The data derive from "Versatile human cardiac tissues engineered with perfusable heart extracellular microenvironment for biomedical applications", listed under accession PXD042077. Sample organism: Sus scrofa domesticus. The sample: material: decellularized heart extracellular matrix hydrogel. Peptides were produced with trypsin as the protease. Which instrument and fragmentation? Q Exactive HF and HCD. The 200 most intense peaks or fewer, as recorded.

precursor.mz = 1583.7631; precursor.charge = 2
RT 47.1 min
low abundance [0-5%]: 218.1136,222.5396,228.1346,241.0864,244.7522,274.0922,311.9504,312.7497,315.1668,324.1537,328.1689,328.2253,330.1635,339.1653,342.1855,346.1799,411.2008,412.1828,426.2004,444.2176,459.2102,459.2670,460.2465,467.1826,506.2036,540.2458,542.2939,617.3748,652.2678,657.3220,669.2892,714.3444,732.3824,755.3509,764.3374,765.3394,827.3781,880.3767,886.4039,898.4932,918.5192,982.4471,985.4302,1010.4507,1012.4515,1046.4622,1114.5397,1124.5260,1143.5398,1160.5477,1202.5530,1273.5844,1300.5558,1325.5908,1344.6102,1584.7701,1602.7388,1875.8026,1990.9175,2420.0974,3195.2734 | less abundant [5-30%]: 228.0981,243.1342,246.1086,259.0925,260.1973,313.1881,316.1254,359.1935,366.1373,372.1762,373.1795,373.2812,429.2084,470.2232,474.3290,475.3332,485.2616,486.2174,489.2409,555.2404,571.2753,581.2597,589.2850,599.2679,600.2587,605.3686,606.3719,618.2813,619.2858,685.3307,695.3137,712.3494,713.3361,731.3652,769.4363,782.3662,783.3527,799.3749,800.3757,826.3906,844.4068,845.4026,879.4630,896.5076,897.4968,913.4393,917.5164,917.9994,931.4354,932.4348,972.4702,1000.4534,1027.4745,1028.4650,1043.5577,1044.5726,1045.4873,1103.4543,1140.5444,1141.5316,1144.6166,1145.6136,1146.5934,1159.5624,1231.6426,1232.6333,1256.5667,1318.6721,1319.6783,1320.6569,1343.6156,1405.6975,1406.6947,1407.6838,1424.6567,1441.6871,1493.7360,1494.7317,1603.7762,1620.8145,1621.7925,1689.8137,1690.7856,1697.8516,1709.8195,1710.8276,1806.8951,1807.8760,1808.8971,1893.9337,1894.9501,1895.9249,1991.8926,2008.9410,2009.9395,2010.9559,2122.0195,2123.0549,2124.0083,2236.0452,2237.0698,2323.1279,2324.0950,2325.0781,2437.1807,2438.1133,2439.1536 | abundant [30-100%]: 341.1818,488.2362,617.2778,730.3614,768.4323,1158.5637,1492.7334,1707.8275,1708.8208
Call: (cam)-TSIEELNSNIDSVSQSSSSTFQYMTLLK
Confidence: 0.75
Annotated peaks: a2 at 218.11; b2-H2O at 228.10; internal LN at 228.13; internal IE at 243.13; b2 at 246.11; internal EE at 259.09; y2 at 260.20; internal LNS at 315.17; internal NSN at 316.13; internal MTL-H2O at 328.17; internal TLL at 328.23; internal SIE at 330.16; b3-H2O at 341.18; b3-H2O isotope at 342.19; internal MTL at 346.18; b3 at 359.19; internal IEE at 372.18; internal IEE isotope at 373.18; y3 at 373.28; internal LNSN at 429.21; internal SIEE at 459.21; internal MTLL at 459.27; b4-H2O at 470.22; y4 at 474.33; y4 isotope at 475.33; internal IEEL at 485.26; internal EELN at 486.22; b4 at 488.24; b4 isotope at 489.24; internal TFQY at 540.25; a5 at 589.29; b5-H2O at 599.27; y5 at 605.37; y5 isotope at 606.37; b5 at 617.28; b5 isotope at 618.28; b5 2nd isotope at 619.29; b6-H2O at 712.35; b6 at 730.36; b6 isotope at 731.37; y6 at 768.43; y6 isotope at 769.44; b7-H2O at 826.39; b7-NH3 at 827.38; b7 at 844.41; b7 isotope at 845.40; y7-NH3 at 879.46; b8 at 931.44; b8 isotope at 932.43; b9-H2O at 1027.47; b9-NH3 at 1028.47; y8 at 1043.56; b9 at 1045.49; b10-H2O at 1140.54; b10-NH3 at 1141.53; y9 at 1144.62; y9 isotope at 1145.61; b10 at 1158.56; b10 isotope at 1159.56; y10 at 1231.64; b11-NH3 at 1256.57; b11 at 1273.58; y11 at 1318.67; y11 isotope at 1319.68; y12 at 1405.70; y12 isotope at 1406.69; b13-H2O at 1441.69; y13 at 1492.73; y13 isotope at 1493.74; y13 2nd isotope at 1494.73; y14-NH3 at 1603.78; y14 at 1620.81; y15-H2O at 1689.81; y15-NH3 at 1690.79; y15 at 1707.83; y15 isotope at 1708.82; y15 2nd isotope at 1709.82; y15 3rd isotope at 1710.83; y16 at 1806.90; y17 at 1893.93; y17 isotope at 1894.95; y18 at 2008.94; y18 isotope at 2009.94; y18 2nd isotope at 2010.96; y19 at 2122.02; y21 at 2323.13; y22 at 2437.18